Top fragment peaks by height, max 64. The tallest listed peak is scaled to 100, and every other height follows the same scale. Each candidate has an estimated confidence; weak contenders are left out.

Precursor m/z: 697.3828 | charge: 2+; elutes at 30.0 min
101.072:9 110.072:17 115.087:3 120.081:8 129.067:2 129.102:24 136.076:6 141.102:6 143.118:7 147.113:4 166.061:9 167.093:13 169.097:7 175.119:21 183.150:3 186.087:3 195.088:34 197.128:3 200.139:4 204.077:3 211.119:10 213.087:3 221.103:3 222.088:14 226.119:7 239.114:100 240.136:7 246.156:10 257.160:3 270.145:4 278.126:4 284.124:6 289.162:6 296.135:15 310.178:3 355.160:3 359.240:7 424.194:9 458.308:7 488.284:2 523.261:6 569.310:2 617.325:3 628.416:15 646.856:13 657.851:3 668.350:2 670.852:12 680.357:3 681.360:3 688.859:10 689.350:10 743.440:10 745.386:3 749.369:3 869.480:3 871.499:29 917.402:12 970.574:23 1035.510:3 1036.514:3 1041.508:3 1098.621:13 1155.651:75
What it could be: {"THGQVQDAVVLAR": "99%"}
PTMs: none | Formula: C59H100N20O19 | Calculated monoisotopic mass: 1392.7474 Da | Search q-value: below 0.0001 | Protein match: Non-ribosomal peptide synthetase/polyketide synthase (MXAN_3779, Q1D5W2) | Precursor neutral mass: 1392.751 Da
Ions assigned: 239.11 b2; 1155.65 y11; 195.09 internal-HG; 871.50 y8; 970.57 y9; 175.12 y1; 110.07 imm. H; 296.14 b3; 628.42 y6; 1098.62 y10; 167.09 internal-HG-CO; 646.86 y12^2; 246.16 y2; 743.44 y7; 211.12 a2; 424.19 b4; 101.07 imm. Q; 359.24 y3; 458.31 y4; 523.26 b5; 278.13 b3-H2O; 186.09 internal-GQ; 221.10 b2-H2O

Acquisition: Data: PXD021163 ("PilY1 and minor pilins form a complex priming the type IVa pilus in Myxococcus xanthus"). The analysed material came from Myxococcus xanthus DK 1622. Sample details: strain: DK1622 derivative. Digestion was done with trypsin. The peptides were measured on Q Exactive.